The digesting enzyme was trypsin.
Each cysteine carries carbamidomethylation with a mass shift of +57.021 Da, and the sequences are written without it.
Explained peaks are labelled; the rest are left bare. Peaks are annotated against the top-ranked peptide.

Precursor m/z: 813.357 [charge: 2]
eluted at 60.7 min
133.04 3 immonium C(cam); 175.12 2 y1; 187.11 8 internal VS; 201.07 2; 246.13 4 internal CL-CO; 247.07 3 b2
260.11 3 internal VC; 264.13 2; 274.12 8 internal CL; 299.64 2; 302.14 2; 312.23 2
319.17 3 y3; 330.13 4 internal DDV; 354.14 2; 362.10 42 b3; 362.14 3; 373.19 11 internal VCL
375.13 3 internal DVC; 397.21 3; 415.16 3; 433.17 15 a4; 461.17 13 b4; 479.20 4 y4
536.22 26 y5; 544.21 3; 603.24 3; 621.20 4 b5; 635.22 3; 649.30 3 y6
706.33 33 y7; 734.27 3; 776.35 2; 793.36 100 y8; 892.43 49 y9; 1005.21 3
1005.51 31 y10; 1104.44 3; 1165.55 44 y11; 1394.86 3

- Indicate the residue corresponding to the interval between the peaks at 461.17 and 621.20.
  For a gap of 160.03, the match is cysteine (C) with carbamidomethylation, with residue mass 160.03.

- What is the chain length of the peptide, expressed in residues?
  A total of 15 residues.

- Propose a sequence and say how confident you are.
  * MDDVCLVSGIGCSGR (firm)

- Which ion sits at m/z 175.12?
  For m/z 175.12, the assignment is y1: the last residue (R), charge 1+.